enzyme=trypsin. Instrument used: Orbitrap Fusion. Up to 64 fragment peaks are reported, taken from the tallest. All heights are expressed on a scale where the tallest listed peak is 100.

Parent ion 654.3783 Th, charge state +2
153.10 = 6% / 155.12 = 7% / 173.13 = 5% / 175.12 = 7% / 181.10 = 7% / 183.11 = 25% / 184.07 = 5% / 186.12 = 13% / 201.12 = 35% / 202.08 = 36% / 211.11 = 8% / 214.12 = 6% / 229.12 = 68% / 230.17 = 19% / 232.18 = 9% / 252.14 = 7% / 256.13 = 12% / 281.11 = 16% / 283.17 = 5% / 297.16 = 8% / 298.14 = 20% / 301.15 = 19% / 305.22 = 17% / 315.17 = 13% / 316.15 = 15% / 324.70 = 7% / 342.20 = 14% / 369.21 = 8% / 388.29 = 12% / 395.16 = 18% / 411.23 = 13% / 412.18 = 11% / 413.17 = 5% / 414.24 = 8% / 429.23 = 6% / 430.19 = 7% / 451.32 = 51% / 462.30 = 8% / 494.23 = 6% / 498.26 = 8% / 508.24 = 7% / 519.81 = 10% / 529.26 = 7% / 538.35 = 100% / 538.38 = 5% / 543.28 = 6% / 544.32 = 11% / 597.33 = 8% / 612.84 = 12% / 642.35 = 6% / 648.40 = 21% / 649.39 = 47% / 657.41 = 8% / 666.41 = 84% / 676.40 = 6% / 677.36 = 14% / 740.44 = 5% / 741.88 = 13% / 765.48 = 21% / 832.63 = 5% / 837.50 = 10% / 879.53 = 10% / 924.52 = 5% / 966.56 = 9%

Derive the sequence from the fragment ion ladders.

Precursor at m/z 654.3783 and 2+, hence neutral mass 1306.742 Da.

Series: y; read from: C-terminus; start: water plus a proton (19.018):
y1 451.32: +432.30 = K(+304.21)
y2 538.35: +87.03 = S
y3 666.41: +128.06 = Q
y4 765.48: +99.07 = V
y5 879.53: +114.05 = N
y6 966.56: +87.03 = S
Remaining mass between the last y ion and MH+: 341.19 = an open gap

b ions read from the N-terminal end; the starting point is a proton (1.007):
b2 229.12: +228.11 = possibly D + L/I, or E + V, or M + P
b3 342.20: +113.08 = L/I
b4 429.23: +87.03 = S
b5 543.28: +114.05 = N
b6 642.35: +99.07 = V
What remains between the final b ion and the whole peptide (MH+, less water)? 647.39 = an open gap

Sequence with mass gaps: [228.11]LSNVQSK(tmtpro). Leu and Ile weigh the same, so both are written L.

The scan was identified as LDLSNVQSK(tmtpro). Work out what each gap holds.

228.11: LD, 228.111 by calculation
Peptide mass: 1306.742 Da (calculated).

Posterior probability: 0.99
Peak identities: 451.32 y1+ +K(tmtpro), 538.35 y2+ +S, 666.41 y3+ +Q, 765.48 y4+ +V, 879.53 y5+ +N, 966.56 y6+ +S, 229.12 b2+ +LD, 342.20 b3+ +L, 429.23 b4+ +S, 543.28 b5+ +N, 642.35 b6+ +V, 648.40 y3-H2O+, 649.39 y3-NH3+, 211.11 b2-H2O+, 411.23 b4-H2O+, 201.12 a2+, 184.07 int SN-H2O, 186.12 int NV-CO, 202.08 int SN, 214.12 int NV, 297.16 int LSN-H2O, 298.14 int DLS-H2O, 301.15 int SNV, 315.17 int LSN, 316.15 int DLS, 414.24 int LSNV, 430.19 int DLSN, 305.22 whole tag